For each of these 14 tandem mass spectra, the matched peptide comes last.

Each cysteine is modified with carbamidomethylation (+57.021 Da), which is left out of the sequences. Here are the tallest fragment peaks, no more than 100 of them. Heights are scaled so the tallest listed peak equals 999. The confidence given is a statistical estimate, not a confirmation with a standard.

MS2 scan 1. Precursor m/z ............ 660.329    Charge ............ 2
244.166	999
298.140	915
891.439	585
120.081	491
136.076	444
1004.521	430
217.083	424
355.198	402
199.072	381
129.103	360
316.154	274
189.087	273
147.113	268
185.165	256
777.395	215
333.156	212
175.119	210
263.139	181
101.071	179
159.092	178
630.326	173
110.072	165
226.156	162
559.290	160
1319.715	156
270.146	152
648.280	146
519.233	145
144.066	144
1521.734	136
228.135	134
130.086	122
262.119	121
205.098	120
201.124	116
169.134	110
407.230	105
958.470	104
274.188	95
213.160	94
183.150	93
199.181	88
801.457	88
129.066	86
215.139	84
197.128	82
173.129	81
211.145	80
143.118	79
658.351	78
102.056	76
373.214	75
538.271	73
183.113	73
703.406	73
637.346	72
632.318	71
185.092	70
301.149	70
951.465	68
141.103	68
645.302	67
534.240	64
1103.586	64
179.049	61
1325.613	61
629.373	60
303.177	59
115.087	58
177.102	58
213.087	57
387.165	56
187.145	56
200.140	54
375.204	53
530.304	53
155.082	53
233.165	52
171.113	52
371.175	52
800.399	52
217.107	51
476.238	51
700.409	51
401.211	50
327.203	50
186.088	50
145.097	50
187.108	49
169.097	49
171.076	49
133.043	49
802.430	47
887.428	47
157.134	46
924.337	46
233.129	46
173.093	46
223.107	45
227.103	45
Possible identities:
- DTVINFAWEPK | strong, 90%
Mods: none
Protein's organism: Sordaria macrospora
Matched peaks: 147.113 y(1), 244.166 y(2), 373.214 y(3), 559.290 y(4), 630.326 y(5), 777.395 y(6), 891.439 y(7), 1004.521 y(8), 1103.586 y(9), 217.083 b(2), 316.154 b(3), 129.103 y(1)-H2O, 130.086 y(1)-NH3, 226.156 y(2)-H2O, 355.198 y(3)-H2O, 199.072 b(2)-H2O, 298.140 b(3)-H2O, 189.087 a(2), 173.129 internal TV-CO, 183.113 internal TV-H2O, 185.165 internal VI-CO, 200.140 internal IN-CO, 201.124 internal TV, 213.160 internal VI, 227.103 internal EP, 228.135 internal IN, 262.119 internal NF, 327.203 internal VIN, 333.156 internal NFA, 375.204 internal INF, 387.165 internal AWE, 519.233 internal NFAW, 534.240 internal FAWE, 102.056 immonium E, 120.081 immonium F, 159.092 immonium W

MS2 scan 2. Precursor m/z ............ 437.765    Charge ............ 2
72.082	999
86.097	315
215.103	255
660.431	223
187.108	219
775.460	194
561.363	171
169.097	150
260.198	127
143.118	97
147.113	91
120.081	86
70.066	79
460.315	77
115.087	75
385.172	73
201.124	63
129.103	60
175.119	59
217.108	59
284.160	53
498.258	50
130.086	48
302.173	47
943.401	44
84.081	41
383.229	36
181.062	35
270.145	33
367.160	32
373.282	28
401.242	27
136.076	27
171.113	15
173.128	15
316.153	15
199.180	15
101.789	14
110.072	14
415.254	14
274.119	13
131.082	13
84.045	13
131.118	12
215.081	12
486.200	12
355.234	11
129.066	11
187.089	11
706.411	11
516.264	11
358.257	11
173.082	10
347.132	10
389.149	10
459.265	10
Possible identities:
- VDVTSLLK | very strong, 99%
Mods: none
Protein's organism: Sordaria macrospora
Matched peaks: 147.113 y(1), 260.198 y(2), 373.282 y(3), 460.315 y(4), 561.363 y(5), 660.431 y(6), 775.460 y(7), 215.103 b(2), 129.103 y(1)-H2O, 130.086 y(1)-NH3, 187.108 a(2), 173.128 internal VT-CO, 201.124 internal VT, 284.160 internal TSL-H2O, 302.173 internal TSL, 316.153 internal DVT, 401.242 internal VTSL, 415.254 internal TSLL, 72.082 immonium V, 84.081 immonium K-NH3, 86.097 immonium L/I

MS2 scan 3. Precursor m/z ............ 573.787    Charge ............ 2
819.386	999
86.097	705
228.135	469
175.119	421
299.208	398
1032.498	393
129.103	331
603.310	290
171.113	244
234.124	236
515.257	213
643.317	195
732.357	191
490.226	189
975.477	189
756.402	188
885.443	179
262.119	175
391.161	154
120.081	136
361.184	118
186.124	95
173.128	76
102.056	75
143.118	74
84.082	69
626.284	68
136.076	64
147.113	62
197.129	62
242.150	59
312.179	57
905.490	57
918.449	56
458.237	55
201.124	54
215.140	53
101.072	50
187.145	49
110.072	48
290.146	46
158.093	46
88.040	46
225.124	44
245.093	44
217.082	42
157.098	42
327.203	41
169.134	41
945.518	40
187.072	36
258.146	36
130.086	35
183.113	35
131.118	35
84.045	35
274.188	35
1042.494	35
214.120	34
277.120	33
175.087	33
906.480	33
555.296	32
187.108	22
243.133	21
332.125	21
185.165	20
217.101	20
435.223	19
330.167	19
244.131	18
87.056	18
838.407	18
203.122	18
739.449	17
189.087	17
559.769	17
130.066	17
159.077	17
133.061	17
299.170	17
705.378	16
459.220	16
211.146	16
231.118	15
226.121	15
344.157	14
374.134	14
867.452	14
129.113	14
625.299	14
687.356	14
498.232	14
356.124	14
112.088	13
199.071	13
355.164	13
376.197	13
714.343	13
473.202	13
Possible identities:
- NFEIQGPADR | strong, 90%
Mods: none
Protein's organism: Sordaria macrospora
Matched peaks: 175.119 y(1), 290.146 y(2), 361.184 y(3), 458.237 y(4), 515.257 y(5), 643.317 y(6), 756.402 y(7), 885.443 y(8), 262.119 b(2), 391.161 b(3), 158.093 y(1)-NH3, 344.157 y(3)-NH3, 498.232 y(5)-NH3, 625.299 y(6)-H2O, 626.284 y(6)-NH3, 245.093 b(2)-NH3, 374.134 b(3)-NH3, 87.056 a(1), 234.124 a(2), 226.121 internal GPA, 299.170 internal IQG, 84.045 immonium E-H2O, 86.097 immonium L/I, 88.040 immonium D, 101.072 immonium Q, 102.056 immonium E, 112.088 immonium R-NH3, 120.081 immonium F, 129.113 immonium R

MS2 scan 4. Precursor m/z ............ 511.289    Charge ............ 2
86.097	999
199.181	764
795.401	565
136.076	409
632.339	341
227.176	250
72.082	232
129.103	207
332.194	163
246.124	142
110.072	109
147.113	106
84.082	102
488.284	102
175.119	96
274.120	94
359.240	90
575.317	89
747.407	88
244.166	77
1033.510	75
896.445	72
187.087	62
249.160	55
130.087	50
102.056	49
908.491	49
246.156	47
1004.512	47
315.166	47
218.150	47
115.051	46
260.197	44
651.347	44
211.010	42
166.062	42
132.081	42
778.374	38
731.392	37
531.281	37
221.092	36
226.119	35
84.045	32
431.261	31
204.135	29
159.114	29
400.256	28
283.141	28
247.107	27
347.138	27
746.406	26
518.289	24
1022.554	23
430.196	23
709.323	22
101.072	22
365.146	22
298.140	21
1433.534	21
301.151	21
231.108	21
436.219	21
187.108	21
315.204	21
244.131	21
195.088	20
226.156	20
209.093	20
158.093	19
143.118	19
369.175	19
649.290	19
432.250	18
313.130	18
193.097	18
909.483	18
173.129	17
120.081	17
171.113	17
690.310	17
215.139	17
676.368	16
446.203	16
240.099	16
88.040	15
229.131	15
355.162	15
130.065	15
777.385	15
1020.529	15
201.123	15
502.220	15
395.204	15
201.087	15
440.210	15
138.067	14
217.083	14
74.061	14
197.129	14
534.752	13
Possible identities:
- ILYGGSVNAK | very strong, 99%
Mods: none
Protein's organism: Sordaria macrospora
Matched peaks: 147.113 y(1), 218.150 y(2), 332.194 y(3), 431.261 y(4), 518.289 y(5), 575.317 y(6), 632.339 y(7), 795.401 y(8), 908.491 y(9), 227.176 b(2), 129.103 y(1)-H2O, 130.087 y(1)-NH3, 201.123 y(2)-NH3, 315.166 y(3)-NH3, 777.385 y(8)-H2O, 778.374 y(8)-NH3, 199.181 a(2), 115.051 internal GG, 159.114 internal SV-CO, 187.108 internal SV, 193.097 internal YG-CO, 221.092 internal YG, 226.119 internal GSV-H2O, 244.131 internal GSV, 283.141 internal SVN-H2O, 301.151 internal SVN, 365.146 internal YGGS, 72.082 immonium V, 84.082 immonium K-NH3, 86.097 immonium L/I, 136.076 immonium Y

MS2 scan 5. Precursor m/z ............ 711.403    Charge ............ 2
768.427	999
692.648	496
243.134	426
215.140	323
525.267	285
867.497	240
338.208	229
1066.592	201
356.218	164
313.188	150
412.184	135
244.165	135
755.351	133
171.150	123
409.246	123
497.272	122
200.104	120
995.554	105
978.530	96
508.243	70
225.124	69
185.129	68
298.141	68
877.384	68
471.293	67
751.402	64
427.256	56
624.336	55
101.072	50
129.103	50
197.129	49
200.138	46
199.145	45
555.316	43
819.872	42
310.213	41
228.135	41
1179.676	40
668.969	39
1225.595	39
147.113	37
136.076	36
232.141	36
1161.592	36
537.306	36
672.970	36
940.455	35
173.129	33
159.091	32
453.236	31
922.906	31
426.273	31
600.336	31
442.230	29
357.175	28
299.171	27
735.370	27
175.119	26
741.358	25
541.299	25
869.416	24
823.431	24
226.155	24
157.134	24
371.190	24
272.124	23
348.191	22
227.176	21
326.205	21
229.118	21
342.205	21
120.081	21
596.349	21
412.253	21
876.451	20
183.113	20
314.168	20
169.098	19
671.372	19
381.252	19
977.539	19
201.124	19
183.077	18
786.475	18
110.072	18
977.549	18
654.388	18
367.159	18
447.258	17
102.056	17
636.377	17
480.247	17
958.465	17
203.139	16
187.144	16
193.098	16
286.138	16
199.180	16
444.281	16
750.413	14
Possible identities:
- ELLAQVPAENLPK | very strong, 99%
Mods: none
Protein's organism: Sordaria macrospora
Matched peaks: 147.113 y(1), 244.165 y(2), 471.293 y(4), 600.336 y(5), 671.372 y(6), 768.427 y(7), 867.497 y(8), 995.554 y(9), 1066.592 y(10), 1179.676 y(11), 243.134 b(2), 356.218 b(3), 427.256 b(4), 555.316 b(5), 654.388 b(6), 129.103 y(1)-H2O, 226.155 y(2)-H2O, 750.413 y(7)-H2O, 751.402 y(7)-NH3, 977.539 y(9)-H2O, 978.530 y(9)-NH3, 225.124 b(2)-H2O, 338.208 b(3)-H2O, 409.246 b(4)-H2O, 537.306 b(5)-H2O, 636.377 b(6)-H2O, 102.056 a(1), 215.140 a(2), 157.134 internal LA-CO, 169.098 internal PA, 185.129 internal LA, 197.129 internal VP, 199.180 internal LL-CO, 200.104 internal AQ, 200.138 internal QV-CO, 227.176 internal LL, 228.135 internal QV, 298.141 internal PAE, 299.171 internal AQV, 313.188 internal LAQ, 357.175 internal ENL, 412.184 internal PAEN, 412.253 internal LAQV, 426.273 internal LLAQ, 525.267 internal PAENL, 101.072 immonium Q

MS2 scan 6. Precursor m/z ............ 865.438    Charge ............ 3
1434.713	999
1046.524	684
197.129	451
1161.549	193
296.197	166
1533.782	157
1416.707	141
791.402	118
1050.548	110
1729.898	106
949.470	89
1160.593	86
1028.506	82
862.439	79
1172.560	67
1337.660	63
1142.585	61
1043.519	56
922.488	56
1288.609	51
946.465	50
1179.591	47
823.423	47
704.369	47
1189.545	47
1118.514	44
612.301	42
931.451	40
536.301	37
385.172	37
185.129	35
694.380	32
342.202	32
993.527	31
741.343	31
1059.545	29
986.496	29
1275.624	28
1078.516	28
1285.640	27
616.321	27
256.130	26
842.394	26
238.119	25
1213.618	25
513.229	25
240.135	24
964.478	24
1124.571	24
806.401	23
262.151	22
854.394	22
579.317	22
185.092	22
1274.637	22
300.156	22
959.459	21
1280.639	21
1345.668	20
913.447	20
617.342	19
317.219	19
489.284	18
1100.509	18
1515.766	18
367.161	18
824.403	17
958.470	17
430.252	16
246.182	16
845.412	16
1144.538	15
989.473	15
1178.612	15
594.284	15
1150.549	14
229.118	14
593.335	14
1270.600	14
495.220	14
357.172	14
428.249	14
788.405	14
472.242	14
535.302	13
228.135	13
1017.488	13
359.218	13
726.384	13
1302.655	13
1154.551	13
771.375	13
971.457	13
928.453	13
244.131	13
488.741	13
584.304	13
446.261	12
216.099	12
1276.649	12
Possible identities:
- ALTGTTNFGTITAALDPSASSQNLSR | very strong, 99%
Mods: none
Protein's organism: Sordaria macrospora
Matched peaks: 262.151 y(2), 489.284 y(4), 617.342 y(5), 704.369 y(6), 791.402 y(7), 862.439 y(8), 949.470 y(9), 1046.524 y(10), 1161.549 y(11), 1274.637 y(12), 1345.668 y(13), 1416.707 y(14), 185.129 b(2), 806.401 b(8), 964.478 b(10), 1178.612 b(12), 931.451 y(9)-H2O, 1028.506 y(10)-H2O, 1144.538 y(11)-NH3, 788.405 b(8)-H2O, 845.412 b(9)-H2O, 946.465 b(10)-H2O, 1059.545 b(11)-H2O, 1160.593 b(12)-H2O, 1302.655 b(14)-H2O, 238.119 internal PSA-H2O, 244.131 internal TAA, 256.130 internal PSA, 300.156 internal ALD

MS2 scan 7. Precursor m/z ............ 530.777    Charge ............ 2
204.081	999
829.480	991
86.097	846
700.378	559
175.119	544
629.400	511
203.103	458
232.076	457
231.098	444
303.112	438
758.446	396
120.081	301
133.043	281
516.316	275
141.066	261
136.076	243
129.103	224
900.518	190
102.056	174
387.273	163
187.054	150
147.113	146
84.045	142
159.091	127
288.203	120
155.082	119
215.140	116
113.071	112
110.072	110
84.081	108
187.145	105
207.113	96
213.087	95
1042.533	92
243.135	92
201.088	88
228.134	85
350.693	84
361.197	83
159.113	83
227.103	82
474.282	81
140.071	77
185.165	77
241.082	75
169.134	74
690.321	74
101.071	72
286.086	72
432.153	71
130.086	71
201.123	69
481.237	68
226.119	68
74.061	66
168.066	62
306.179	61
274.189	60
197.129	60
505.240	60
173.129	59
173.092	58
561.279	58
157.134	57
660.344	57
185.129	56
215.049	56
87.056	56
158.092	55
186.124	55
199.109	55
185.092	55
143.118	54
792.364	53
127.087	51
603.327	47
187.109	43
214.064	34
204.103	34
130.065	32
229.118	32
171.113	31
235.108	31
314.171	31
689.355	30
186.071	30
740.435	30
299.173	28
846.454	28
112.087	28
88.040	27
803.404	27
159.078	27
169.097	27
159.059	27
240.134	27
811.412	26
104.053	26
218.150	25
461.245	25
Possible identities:
- CAAEIELVR | very strong, 99%
Mods: only the fixed ones
Protein's organism: Sordaria macrospora
Matched peaks: 175.119 y(1), 274.189 y(2), 387.273 y(3), 516.316 y(4), 629.400 y(5), 758.446 y(6), 829.480 y(7), 900.518 y(8), 232.076 b(2), 303.112 b(3), 432.153 b(4), 158.092 y(1)-NH3, 740.435 y(6)-H2O, 214.064 b(2)-H2O, 133.043 a(1), 204.081 a(2), 173.092 internal AE-CO, 201.088 internal AE, 215.140 internal EI-CO, 243.135 internal EI, 314.171 internal AEI, 84.045 immonium E-H2O, 86.097 immonium L/I, 102.056 immonium E, 112.087 immonium R-NH3

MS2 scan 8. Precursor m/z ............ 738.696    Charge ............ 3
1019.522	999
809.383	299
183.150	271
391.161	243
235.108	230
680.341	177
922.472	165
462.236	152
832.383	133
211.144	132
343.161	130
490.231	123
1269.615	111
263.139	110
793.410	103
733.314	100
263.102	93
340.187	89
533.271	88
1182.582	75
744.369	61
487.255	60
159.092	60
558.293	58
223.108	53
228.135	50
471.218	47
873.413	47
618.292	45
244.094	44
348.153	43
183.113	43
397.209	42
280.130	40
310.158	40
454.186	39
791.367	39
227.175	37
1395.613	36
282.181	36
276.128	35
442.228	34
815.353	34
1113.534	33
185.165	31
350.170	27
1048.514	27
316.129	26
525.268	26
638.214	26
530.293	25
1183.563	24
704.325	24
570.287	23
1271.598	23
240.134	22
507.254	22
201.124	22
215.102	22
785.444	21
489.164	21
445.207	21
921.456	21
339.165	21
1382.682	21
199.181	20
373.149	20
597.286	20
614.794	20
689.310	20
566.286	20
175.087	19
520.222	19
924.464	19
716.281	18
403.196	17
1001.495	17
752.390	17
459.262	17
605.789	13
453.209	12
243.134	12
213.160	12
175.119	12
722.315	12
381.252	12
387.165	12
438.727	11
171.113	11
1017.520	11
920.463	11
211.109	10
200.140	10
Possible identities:
- DFQVQDVISYPIEFAWEK | very strong, 99%
Mods: none
Protein's organism: Sordaria macrospora
Matched peaks: 462.236 y(3), 533.271 y(4), 680.341 y(5), 809.383 y(6), 922.472 y(7), 1019.522 y(8), 1182.582 y(9), 1269.615 y(10), 263.102 b(2), 391.161 b(3), 490.231 b(4), 618.292 b(5), 733.314 b(6), 832.383 b(7), 445.207 y(3)-NH3, 223.108 y(3)-NH3++, 791.367 y(6)-H2O, 373.149 b(3)-H2O, 815.353 b(7)-NH3, 235.108 a(2), 183.113 internal IS-H2O, 183.150 internal PI-CO, 185.165 internal VI-CO, 200.140 internal QV-CO, 201.124 internal IS, 211.144 internal PI, 213.160 internal VI, 215.102 internal DV, 228.135 internal QV, 243.134 internal IE, 244.094 internal QD, 316.129 internal WE, 340.187 internal PIE, 343.161 internal VQD, 348.153 internal SYP, 387.165 internal AWE, 442.228 internal VQDV, 471.218 internal QVQD, 487.255 internal PIEF, 558.293 internal PIEFA, 744.369 internal PIEFAW, 159.092 immonium W

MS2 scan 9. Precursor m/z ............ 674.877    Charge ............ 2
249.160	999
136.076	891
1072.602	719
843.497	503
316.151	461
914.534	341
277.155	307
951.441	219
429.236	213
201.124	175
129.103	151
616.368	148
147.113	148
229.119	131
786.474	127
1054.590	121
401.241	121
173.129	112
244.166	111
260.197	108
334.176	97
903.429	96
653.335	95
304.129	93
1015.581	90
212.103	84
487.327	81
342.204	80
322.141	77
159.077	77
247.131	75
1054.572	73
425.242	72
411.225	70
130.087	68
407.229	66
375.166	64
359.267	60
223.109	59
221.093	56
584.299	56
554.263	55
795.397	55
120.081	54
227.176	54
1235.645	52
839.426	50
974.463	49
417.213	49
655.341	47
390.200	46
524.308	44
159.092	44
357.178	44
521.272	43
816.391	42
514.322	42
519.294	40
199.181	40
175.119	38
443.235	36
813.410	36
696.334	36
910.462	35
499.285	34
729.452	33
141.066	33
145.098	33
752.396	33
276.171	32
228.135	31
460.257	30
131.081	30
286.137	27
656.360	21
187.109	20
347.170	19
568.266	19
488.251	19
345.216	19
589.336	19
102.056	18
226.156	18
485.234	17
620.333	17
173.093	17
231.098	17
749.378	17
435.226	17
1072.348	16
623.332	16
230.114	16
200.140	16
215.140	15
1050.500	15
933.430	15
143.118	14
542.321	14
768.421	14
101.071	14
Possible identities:
- LYGTAGGIEQVLK | very strong, 99%
Mods: none
Protein's organism: Sordaria macrospora
Matched peaks: 147.113 y(1), 260.197 y(2), 359.267 y(3), 487.327 y(4), 616.368 y(5), 729.452 y(6), 786.474 y(7), 843.497 y(8), 914.534 y(9), 1015.581 y(10), 1072.602 y(11), 277.155 b(2), 334.176 b(3), 435.226 b(4), 129.103 y(1)-H2O, 130.087 y(1)-NH3, 499.285 y(10)-H2O++, 1054.590 y(11)-H2O, 417.213 b(4)-H2O, 488.251 b(5)-H2O, 249.160 a(2), 407.229 a(4), 131.081 internal GT-CO, 141.066 internal GT-H2O, 145.098 internal TA-CO, 159.077 internal GT, 173.093 internal TA, 200.140 internal QV-CO, 212.103 internal GTA-H2O, 221.093 internal YG, 228.135 internal QV, 230.114 internal GTA, 304.129 internal YGT-H2O, 322.141 internal YGT, 357.178 internal EQV, 101.071 immonium Q, 102.056 immonium E, 136.076 immonium Y

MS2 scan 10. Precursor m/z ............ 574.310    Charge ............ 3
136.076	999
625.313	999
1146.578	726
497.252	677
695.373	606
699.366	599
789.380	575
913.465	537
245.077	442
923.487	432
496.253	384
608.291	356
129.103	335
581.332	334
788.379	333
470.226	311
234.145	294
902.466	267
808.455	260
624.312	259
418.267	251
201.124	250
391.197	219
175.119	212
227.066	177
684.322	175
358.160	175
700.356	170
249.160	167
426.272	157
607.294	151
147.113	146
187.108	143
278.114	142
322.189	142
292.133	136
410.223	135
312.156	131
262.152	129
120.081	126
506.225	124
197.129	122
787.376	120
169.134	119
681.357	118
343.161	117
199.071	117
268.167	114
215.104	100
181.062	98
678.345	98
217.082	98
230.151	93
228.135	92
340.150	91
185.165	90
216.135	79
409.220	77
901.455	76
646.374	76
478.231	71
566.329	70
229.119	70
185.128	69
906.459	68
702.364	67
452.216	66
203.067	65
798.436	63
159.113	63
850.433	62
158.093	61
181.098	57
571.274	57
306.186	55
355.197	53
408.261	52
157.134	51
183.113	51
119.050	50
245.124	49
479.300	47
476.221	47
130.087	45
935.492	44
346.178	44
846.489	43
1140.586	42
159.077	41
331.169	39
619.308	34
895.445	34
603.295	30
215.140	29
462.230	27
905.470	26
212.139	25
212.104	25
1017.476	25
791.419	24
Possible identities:
- KTPVASDVDLNYIASK | very strong, 99%
Mods: none
Protein's organism: Sordaria macrospora
Matched peaks: 147.113 y(1), 234.145 y(2), 418.267 y(4), 581.332 y(5), 695.373 y(6), 808.455 y(7), 923.487 y(8), 230.151 b(2), 426.272 b(4), 249.160 b(5)++, 699.366 b(7), 798.436 b(8), 913.465 b(9), 1140.586 b(11), 129.103 y(1)-H2O, 130.087 y(1)-NH3, 216.135 y(2)-H2O, 201.124 y(4)-NH3++, 678.345 y(6)-NH3, 905.470 y(8)-H2O, 906.459 y(8)-NH3, 212.139 b(2)-H2O, 408.261 b(4)-H2O, 479.300 b(5)-H2O, 566.329 b(6)-H2O, 681.357 b(7)-H2O, 895.445 b(9)-H2O, 700.356 b(13)-NH3++, 268.167 internal PVA, 343.161 internal DLN, 355.197 internal PVAS, 391.197 internal LNY, 470.226 internal PVASD, 506.225 internal DLNY, 136.076 immonium Y

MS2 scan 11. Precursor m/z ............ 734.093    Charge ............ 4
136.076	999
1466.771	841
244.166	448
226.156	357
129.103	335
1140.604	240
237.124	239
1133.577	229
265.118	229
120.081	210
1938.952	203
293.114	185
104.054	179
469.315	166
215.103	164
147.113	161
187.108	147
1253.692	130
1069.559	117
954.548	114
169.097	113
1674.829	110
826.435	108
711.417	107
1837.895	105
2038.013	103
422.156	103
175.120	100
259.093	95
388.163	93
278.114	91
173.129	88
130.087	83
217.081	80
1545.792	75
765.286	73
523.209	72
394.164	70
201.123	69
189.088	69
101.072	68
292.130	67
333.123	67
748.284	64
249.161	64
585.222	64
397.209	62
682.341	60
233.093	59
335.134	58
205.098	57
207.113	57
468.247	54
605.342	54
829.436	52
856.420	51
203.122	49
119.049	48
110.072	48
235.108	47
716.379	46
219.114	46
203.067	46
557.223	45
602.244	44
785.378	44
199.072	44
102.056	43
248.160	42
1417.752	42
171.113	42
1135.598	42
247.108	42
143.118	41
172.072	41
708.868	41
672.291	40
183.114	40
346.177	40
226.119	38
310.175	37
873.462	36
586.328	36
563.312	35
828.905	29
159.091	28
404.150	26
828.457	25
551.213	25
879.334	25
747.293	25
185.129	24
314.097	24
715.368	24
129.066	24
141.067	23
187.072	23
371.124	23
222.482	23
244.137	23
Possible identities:
- VDSEGNYMVTYEEYLADKDNQPKPK | very strong, 99%
Mods: none
Protein's organism: Sordaria macrospora
Matched peaks: 147.113 y(1), 244.166 y(2), 469.315 y(4), 711.417 y(6), 826.435 y(7), 954.548 y(8), 1069.559 y(9), 1140.604 y(10), 1253.692 y(11), 1545.792 y(13), 1674.829 y(14), 1837.895 y(15), 1938.952 y(16), 2038.013 y(17), 215.103 b(2), 602.244 b(6), 129.103 y(1)-H2O, 130.087 y(1)-NH3, 226.156 y(2)-H2O, 585.222 b(6)-NH3, 747.293 b(7)-H2O, 748.284 b(7)-NH3, 187.108 a(2), 172.072 internal GN, 173.129 internal VT-CO, 183.114 internal VT-H2O, 185.129 internal LA, 187.072 internal EG, 189.088 internal SE-CO, 199.072 internal SE-H2O, 201.123 internal VT, 203.067 internal DS, 217.081 internal SE, 226.119 internal QP, 237.124 internal TY-CO, 247.108 internal TY-H2O, 259.093 internal EE, 265.118 internal TY, 278.114 internal NY, 293.114 internal YE, 335.134 internal GNY, 394.164 internal TYE, 422.156 internal YEE, 101.072 immonium Q, 102.056 immonium E, 104.054 immonium M, 136.076 immonium Y

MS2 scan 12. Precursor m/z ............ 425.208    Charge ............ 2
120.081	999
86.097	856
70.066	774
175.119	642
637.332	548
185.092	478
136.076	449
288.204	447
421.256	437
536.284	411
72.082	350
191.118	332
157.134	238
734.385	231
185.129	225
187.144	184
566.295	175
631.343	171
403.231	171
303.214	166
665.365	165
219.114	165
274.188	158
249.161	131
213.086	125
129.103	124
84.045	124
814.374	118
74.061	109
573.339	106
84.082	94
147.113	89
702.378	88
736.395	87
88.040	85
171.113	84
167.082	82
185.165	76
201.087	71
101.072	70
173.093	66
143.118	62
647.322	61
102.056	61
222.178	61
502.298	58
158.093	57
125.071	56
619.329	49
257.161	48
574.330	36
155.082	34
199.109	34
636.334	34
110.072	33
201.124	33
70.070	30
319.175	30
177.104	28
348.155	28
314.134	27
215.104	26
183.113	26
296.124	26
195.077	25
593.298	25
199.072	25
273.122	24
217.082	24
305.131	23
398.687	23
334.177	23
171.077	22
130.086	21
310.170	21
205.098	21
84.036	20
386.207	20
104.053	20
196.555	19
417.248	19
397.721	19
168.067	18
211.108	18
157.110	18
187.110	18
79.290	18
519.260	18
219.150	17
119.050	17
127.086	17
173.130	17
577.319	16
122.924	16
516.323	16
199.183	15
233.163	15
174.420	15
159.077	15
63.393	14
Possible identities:
- DPTDFVR | very strong, 99%
Mods: none
Protein's organism: Sordaria macrospora
Matched peaks: 175.119 y(1), 274.188 y(2), 421.256 y(3), 536.284 y(4), 637.332 y(5), 734.385 y(6), 213.086 b(2), 314.134 b(3), 157.110 y(1)-H2O, 158.093 y(1)-NH3, 257.161 y(2)-NH3, 519.260 y(4)-NH3, 195.077 b(2)-H2O, 296.124 b(3)-H2O, 88.040 a(1), 185.092 a(2), 171.113 internal PT-CO, 199.072 internal TD-H2O, 199.109 internal PT, 217.082 internal TD, 70.066 immonium P, 72.082 immonium V, 74.061 immonium T, 120.081 immonium F

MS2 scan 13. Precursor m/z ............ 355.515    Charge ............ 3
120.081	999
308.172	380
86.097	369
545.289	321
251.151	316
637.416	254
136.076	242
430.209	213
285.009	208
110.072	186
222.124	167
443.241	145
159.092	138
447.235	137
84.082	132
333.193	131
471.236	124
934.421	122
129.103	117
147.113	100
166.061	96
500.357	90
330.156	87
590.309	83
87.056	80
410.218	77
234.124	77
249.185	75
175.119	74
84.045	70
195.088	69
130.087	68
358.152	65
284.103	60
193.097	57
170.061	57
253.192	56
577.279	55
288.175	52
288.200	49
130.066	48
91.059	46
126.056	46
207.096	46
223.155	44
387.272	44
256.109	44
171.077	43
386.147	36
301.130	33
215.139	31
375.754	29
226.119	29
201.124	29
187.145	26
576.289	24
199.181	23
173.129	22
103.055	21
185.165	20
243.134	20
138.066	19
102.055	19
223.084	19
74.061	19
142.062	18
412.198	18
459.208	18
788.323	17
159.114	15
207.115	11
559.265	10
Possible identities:
- IHGYFNWK | very strong, 99%
Mods: none
Protein's organism: Sordaria macrospora
Matched peaks: 147.113 y(1), 74.061 y(1)++, 333.193 y(2), 447.235 y(3), 251.151 b(2), 308.172 b(3), 471.236 b(4), 129.103 y(1)-H2O, 130.087 y(1)-NH3, 430.209 y(3)-NH3, 577.279 y(4)-NH3, 934.421 y(7)-NH3, 223.155 a(2), 443.241 a(4), 195.088 internal HG, 301.130 internal NW, 358.152 internal HGY, 84.082 immonium K-NH3, 86.097 immonium L/I, 87.056 immonium N, 110.072 immonium H, 120.081 immonium F, 136.076 immonium Y, 159.092 immonium W

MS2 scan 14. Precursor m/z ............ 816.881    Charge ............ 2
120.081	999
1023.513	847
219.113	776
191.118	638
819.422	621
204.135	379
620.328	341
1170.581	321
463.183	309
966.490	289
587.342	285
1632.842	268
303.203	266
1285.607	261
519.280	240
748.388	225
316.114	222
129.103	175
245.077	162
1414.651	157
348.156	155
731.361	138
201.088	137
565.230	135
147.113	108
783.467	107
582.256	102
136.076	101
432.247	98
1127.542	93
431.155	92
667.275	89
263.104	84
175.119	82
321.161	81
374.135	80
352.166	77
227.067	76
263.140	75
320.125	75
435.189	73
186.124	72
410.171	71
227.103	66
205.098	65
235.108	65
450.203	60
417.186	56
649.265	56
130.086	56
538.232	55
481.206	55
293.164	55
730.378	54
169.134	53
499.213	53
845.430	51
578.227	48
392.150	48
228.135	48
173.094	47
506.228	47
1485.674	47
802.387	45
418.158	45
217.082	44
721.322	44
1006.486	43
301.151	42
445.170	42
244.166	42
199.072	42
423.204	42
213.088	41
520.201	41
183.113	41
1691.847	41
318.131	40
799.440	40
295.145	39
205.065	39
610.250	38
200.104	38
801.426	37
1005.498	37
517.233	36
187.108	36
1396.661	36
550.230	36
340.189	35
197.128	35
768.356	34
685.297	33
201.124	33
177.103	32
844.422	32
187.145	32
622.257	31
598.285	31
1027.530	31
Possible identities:
- FAEDFGFAQTSEVGK | very strong, 99%
Mods: none
Protein's organism: Sordaria macrospora
Matched peaks: 147.113 y(1), 204.135 y(2), 303.203 y(3), 432.247 y(4), 519.280 y(5), 620.328 y(6), 748.388 y(7), 819.422 y(8), 966.490 y(9), 1023.513 y(10), 1170.581 y(11), 1285.607 y(12), 1414.651 y(13), 219.113 b(2), 348.156 b(3), 463.183 b(4), 610.250 b(5), 667.275 b(6), 129.103 y(1)-H2O, 130.086 y(1)-NH3, 186.124 y(2)-H2O, 187.108 y(2)-NH3, 730.378 y(7)-H2O, 731.361 y(7)-NH3, 1005.498 y(10)-H2O, 1006.486 y(10)-NH3, 445.170 b(4)-H2O, 649.265 b(6)-H2O, 191.118 a(2), 435.189 a(4), 582.256 a(5), 173.094 internal AE-CO, 177.103 internal FG-CO, 199.072 internal SE-H2O, 200.104 internal AQ, 201.088 internal AE, 205.098 internal FG, 217.082 internal SE, 227.067 internal ED-H2O, 235.108 internal DF-CO, 245.077 internal ED, 263.104 internal DF, 301.151 internal AQT, 316.114 internal AED, 318.131 internal TSE, 320.125 internal DFG, 352.166 internal FGF, 423.204 internal FGFA, 120.081 immonium F

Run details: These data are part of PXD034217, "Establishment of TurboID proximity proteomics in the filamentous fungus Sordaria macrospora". This one is from Sordaria macrospora. Protease: trypsin. The experiment used Q Exactive HF as its mass spectrometer. Fragment m/z values are singly charged equivalents where a charge could be assigned, and as recorded otherwise.